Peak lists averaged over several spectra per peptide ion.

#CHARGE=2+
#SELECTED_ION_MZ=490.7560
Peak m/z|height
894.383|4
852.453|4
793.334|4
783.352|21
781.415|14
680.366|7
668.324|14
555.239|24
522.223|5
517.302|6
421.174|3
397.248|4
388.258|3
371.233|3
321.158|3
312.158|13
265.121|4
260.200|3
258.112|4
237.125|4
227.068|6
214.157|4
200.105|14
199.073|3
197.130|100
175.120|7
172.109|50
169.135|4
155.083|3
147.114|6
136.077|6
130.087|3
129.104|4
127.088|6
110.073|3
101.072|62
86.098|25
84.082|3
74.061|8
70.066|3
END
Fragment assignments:
| m/z | ion |
|---|---|
| 101.072 | a1 |
| 172.109 | a2 |
| 86.098 | immonium L/I |
| 200.105 | b2 |
| 781.415 | y6 |
| 74.061 | immonium T |
| 680.366 | y5 |
| 517.302 | y4 |
| 147.114 | y1 |
| 136.077 | immonium Y |
| 522.223 | int(TYEQ) |
| 129.104 | y1-H2O |
| 265.121 | int(TY) |
| 852.453 | y7 |
| 258.112 | int(EQ) |
| 237.125 | int(TY-CO) |
| 421.174 | int(YEQ) |
| 388.258 | y3 |
| 84.082 | immonium K-NH3 |
| 260.200 | y2 |
| 130.087 | y1-NH3 |
| 371.233 | y3-NH3 |
Best hit: [Carbamidomethyl]-AATYEQIK (confidence 99%)
Cleavages seen: 7 of 7
Source protein: Glyceraldehyde-3-phosphate dehydrogenase A (gapA, P0A9B2)
Position in protein: 250-257
Taxon: Escherichia coli
Order not fixed by the main ion series: none

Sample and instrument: The sample under study is from Escherichia coli. Fragmentation mode: HCD.